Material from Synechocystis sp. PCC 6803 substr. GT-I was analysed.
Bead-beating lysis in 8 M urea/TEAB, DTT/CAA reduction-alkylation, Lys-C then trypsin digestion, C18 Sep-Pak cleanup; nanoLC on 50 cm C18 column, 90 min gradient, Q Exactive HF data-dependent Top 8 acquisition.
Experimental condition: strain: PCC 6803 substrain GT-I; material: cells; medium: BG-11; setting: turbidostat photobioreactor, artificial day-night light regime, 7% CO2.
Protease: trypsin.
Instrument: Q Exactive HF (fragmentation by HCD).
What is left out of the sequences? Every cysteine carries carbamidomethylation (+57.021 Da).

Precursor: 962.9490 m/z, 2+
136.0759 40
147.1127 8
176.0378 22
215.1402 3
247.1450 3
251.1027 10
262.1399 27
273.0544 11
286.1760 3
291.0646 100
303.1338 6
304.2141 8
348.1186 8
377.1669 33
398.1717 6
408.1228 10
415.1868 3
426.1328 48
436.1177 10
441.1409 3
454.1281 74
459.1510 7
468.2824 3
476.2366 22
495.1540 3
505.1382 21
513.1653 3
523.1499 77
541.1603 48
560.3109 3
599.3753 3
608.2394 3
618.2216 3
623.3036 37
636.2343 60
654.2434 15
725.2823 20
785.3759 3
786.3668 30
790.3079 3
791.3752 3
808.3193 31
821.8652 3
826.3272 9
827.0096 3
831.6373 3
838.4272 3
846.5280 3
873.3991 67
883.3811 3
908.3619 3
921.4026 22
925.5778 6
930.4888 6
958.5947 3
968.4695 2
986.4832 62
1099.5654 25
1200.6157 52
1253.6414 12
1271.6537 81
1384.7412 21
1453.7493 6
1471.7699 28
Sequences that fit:
#1 [+27.9949]-M[+15.9949]DYSIATLLSYFVDDK (90%)
Modifications: formylation on the N-terminus and oxidation on M1 | Molecular formula: C87H129N17O30S | Precursor mass error: +1.2 ppm | Explained intensity: 90% | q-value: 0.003 | Source protein: Acetazolamide conferring resistance protein zam (zam, Q46363) | Protein positions: 1-16 | Organism: Synechocystis sp. | Measured neutral mass: 1923.883 Da
Assigned peaks: 291.06: b2; 1271.65: y11; 523.15: b4-H2O; 454.13: b3; 873.40: y7; 986.48: y8; 636.23: b5-H2O; 1200.62: y10; 426.13: a3; 541.16: b4; 136.08: Imm-Y; 623.30: y5; 377.17: y3; 808.32: b7-H2O; 786.37: y6; 1471.77: y13; 262.14: y2; 1099.57: y9; 176.04: b1; 476.24: y4; 921.40: b8-H2O; 1384.74: y12; 725.28: b6; 654.24: b5; 1253.64: y11-H2O; 273.05: b2-H2O; 436.12: b3-H2O; 251.10: internal YS; 826.33: b7; 147.11: y1; 1453.75: y13-H2O; 398.17: internal SYF; 513.17: a4; 215.14: internal TL; 247.15: internal FV; 286.18: internal IAT; 968.47: y8-H2O